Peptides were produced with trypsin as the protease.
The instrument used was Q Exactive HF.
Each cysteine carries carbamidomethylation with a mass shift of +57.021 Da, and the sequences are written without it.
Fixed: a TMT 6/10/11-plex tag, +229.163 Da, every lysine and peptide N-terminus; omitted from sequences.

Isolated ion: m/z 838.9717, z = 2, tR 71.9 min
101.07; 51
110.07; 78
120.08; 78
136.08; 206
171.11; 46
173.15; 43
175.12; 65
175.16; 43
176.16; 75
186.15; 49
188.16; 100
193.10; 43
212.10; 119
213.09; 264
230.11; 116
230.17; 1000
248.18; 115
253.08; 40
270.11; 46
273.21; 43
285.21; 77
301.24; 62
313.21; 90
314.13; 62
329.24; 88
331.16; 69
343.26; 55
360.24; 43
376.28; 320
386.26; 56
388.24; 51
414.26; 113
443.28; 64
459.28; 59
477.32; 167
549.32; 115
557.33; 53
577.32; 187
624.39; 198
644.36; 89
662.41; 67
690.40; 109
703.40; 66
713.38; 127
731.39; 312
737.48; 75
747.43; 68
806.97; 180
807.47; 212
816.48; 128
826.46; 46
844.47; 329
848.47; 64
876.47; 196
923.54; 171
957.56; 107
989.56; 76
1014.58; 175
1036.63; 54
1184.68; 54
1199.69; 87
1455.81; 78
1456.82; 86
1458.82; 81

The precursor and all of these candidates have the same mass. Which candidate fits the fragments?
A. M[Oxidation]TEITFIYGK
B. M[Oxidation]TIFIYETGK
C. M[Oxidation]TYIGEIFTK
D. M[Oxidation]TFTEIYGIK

(C)

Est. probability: 99%
Ions assigned:
230.17  whole tag
376.28  y1
807.47  prec-CH4SO 2+ 13C
136.08  imm. Y
624.39  y3
876.47  b6-CH4SO
577.32  b3-CH4SO
806.97  prec-CH4SO 2+
923.54  y6
477.32  y2
414.26  b2-CH4SO
690.40  b4-CH4SO
1199.69  y8
120.08  imm. F
989.56  b7-CH4SO
737.48  y4
747.43  b5-CH4SO
1036.63  y7